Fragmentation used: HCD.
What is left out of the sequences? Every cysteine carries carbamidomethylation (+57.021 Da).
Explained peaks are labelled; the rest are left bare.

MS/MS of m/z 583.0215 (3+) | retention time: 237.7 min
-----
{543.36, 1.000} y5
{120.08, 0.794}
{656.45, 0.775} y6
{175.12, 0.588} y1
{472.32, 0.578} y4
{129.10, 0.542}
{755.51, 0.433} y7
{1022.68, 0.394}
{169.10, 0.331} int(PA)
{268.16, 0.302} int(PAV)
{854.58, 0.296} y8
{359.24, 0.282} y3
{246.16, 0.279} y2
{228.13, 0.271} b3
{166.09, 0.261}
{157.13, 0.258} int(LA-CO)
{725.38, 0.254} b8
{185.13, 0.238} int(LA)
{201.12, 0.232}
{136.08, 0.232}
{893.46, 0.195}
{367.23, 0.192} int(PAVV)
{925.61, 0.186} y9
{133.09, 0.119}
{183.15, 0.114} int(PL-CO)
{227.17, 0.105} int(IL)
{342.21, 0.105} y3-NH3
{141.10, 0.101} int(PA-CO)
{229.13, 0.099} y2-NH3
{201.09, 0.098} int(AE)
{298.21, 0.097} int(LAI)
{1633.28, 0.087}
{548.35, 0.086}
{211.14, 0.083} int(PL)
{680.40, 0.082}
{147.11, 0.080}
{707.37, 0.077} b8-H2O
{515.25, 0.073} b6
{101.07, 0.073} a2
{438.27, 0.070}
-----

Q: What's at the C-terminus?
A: Arginine (R)

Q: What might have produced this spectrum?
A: AGVAESPLPAVVLAILAR (near certain, 99%)

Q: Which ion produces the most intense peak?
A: The peak at m/z 543.36 is y5: the last 5 residues (AILAR), charge 1+.

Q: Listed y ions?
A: y1, y2, y3, y4, y5, y6, y7, y8 and y9.